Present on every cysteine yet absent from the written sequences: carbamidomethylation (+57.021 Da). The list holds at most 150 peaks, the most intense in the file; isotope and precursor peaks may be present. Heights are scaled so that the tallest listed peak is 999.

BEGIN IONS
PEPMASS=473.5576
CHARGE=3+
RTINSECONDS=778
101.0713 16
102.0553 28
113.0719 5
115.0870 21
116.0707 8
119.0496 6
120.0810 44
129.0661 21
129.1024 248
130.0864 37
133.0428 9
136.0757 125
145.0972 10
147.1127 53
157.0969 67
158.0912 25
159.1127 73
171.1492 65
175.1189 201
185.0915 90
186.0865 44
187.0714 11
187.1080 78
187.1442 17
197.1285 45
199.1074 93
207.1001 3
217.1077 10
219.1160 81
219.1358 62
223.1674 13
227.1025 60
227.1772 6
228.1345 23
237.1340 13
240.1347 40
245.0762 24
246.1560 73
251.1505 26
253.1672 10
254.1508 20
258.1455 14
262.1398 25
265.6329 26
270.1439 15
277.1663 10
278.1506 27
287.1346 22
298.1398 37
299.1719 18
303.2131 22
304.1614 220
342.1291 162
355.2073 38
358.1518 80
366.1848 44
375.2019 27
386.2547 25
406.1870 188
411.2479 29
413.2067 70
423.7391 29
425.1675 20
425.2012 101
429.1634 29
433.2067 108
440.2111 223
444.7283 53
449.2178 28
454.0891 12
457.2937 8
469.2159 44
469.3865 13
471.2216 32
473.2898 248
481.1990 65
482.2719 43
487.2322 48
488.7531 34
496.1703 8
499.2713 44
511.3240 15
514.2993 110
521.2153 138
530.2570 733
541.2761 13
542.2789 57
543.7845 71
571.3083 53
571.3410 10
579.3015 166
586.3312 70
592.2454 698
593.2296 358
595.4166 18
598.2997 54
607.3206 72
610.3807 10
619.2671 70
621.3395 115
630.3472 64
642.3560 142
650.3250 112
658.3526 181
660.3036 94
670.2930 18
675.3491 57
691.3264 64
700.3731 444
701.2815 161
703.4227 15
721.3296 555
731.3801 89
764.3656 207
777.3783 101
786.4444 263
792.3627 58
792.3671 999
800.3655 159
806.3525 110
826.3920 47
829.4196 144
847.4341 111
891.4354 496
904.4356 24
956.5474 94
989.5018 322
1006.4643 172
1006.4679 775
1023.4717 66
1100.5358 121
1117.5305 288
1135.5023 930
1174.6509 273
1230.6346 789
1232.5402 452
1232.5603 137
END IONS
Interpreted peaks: 175.1189 y1 +R, 304.1614 y2 +E, 433.2067 y3 +E, 217.1077 y3²⁺, 593.2296 y4 +C, 721.3296 y5 +K, 792.3671 y6 +A, 891.4354 y7 +V, 1006.4643 y8 +D, 1135.5023 y9 +E, 1232.5603 y10 +P, 660.3036 y11²⁺ +S, 187.1080 b2 +VS, 413.2067 b4 +PE, 158.0912 y1-NH3, 287.1346 y2-NH3, 159.1127 a2, 342.1291 int. PED, 429.1634 int. SPED, 102.0553 imm(E), 133.0428 imm(C(cam))
Assignment: VSPEDVAKCEER (confidence 99%)
Explained intensity: 30%; Bond coverage: 11 of 11; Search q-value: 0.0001; Species: Chlamydomonas reinhardtii; Residues whose order the peaks leave open: none

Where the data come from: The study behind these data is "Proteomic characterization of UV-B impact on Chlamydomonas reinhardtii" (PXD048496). The sample was obtained from Chlamydomonas reinhardtii. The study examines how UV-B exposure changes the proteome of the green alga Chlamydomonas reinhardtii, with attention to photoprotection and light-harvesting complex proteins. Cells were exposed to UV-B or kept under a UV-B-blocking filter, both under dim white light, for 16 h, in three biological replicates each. Sample details: material: cells, membrane-enriched pellet; treatment: UV-B; time: 16 h; medium: High Salt Medium. The proteins had been digested by trypsin. The peptides were measured on Q Exactive HF.